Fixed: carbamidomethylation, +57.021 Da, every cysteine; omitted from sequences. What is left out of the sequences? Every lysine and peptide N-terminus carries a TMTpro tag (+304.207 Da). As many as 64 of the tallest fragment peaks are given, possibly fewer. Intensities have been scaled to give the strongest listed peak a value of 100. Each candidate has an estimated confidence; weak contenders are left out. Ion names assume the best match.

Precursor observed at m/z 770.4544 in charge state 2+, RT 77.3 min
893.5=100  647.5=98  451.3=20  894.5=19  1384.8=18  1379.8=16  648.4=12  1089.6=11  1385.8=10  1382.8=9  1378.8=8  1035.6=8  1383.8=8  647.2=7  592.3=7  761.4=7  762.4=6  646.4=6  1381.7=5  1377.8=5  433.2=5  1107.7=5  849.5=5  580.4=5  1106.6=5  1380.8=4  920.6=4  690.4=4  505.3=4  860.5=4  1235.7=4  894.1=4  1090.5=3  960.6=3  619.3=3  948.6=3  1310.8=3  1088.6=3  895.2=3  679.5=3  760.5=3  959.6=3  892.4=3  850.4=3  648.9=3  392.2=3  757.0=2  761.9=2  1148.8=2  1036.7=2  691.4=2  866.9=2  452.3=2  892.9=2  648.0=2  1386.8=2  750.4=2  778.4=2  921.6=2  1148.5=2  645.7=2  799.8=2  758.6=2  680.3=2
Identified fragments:
ion	m/z
b5	893.5
y3	647.5
y1	451.3
b7	1089.6
y6	1035.6
b3	592.3
y1-H2O	433.2
b2	505.3
b7 13C	1090.5
y5	948.6
b4-H2O	760.5
b1	392.2
y7	1148.8
y6 13C	1036.7
y1 13C	452.3
b4	778.4
Interpretation: SISWDPVK
Estimated confidence: confident, 99%
Other possibilities: none close
Modified residues: only the fixed ones
Monoisotopic mass: 1538.8954 Da
Share of listed intensity explained: 54%
Bond coverage: 6 of 7
Residues the ladder does not order: P6-V7

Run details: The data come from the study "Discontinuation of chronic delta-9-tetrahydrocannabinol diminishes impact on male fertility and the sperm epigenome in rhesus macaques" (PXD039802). Sample from Macaca mulatta. Sample details: run type: fraction series; material: seminal fluid; mixed conditions: pre-THC, moderate THC, heavy THC and post-discontinuation samples plus pooled reference. Digestion: trypsin. Tandem mass spectra were obtained on Orbitrap Fusion. Fragment m/z values are accurate only to about 0.5.